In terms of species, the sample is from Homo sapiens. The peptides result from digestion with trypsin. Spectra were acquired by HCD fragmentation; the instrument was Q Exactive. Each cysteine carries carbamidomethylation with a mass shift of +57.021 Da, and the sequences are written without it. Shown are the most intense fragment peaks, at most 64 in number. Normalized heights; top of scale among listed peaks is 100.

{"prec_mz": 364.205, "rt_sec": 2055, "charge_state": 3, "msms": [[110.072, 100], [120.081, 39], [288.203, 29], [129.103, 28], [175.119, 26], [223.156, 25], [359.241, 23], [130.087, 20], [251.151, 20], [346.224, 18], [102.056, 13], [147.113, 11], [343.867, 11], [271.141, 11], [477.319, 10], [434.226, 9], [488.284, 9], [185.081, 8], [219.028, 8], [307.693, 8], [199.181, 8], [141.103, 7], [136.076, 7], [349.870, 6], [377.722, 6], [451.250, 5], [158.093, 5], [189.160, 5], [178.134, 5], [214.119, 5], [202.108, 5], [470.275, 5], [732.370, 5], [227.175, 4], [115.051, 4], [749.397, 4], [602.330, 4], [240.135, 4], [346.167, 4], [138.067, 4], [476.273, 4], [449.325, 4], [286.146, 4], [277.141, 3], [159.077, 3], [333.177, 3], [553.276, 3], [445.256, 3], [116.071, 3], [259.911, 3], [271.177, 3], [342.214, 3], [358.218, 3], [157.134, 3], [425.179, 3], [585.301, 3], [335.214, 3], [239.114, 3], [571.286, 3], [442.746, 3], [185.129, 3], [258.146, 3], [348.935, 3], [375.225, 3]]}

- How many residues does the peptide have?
  8 amino acid residues.

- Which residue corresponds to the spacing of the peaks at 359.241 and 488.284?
  Gap 129.043: glutamate (E), residue mass 129.043.

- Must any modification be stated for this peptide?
  Yes, the peptide carries a diglycine remnant of ubiquitin on K2.

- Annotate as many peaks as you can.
  y1 = 175.119; y2 = 288.203; y3 = 359.241; y4 = 488.284; y5 = 602.330; y6 = 749.397; b2 = 342.214; b5 = 732.370; y1-17 = 158.093; y2-17 = 271.177; y4-18 = 470.275; y5-17 = 585.301; Imm-E = 102.056; Imm-F = 120.081

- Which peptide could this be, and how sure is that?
  VK(gg)FNEALR (99%)

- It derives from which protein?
  Phosphatidylinositol 4,5-bisphosphate 3-kinase catalytic subunit delta isoform (PIK3CD, O00329), residues 1017 to 1024.

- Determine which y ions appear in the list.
  y1, y2, y3, y4, y5 and y6.

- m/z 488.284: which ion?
  m/z 488.284 = y4; the last 4 residues (EALR), charge 1+.